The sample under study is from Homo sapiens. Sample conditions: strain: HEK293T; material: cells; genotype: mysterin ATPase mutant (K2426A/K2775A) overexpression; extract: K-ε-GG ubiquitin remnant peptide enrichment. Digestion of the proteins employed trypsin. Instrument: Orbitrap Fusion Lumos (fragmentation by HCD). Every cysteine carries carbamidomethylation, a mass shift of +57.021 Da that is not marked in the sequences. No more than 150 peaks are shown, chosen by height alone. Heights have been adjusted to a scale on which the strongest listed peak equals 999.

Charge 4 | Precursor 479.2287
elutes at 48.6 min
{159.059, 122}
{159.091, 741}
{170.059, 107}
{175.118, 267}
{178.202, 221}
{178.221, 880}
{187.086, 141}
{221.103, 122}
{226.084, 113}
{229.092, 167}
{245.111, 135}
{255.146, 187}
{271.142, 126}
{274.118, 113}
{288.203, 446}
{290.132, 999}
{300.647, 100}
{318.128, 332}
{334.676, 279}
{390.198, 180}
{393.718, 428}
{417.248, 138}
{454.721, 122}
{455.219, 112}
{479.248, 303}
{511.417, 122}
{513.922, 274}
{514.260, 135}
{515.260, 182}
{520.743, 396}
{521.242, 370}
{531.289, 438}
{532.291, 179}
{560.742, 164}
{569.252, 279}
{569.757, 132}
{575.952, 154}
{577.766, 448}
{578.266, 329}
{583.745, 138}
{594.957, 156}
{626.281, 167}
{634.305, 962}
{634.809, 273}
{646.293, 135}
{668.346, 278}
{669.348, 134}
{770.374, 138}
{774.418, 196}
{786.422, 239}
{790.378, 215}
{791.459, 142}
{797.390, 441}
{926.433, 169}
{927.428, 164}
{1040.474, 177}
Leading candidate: MWSK(gg)LNNEEHNELR [0.99]
PTMs: a diglycine remnant of ubiquitin on K4; Calculated monoisotopic mass: 1912.8850 Da; Share of listed intensity explained: 65%; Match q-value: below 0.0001
Identified fragments:
y1 175.118
y2 288.203
y3 417.248
y4 531.289
y5 668.346
y5^2 334.676
y6 797.390
y7 926.433
y8 1040.474
y8^2 520.743
y9^2 577.766
y10^2 634.305
y13^3 594.957
b2 318.128
y6-18^2 390.198
y7-18^2 454.721
y9-17^2 569.252
y12-17^2 790.378
a2 290.132
int. NN 229.092
int. WS 274.118
imm. W 159.091
y7-18^2 isotope 455.219
y8^2 isotope 521.242
y4 isotope 532.291
y9-17^2 isotope 569.757
y9^2 isotope 578.266
y10^2 isotope 634.809
y5 isotope 669.348
y7 isotope 927.428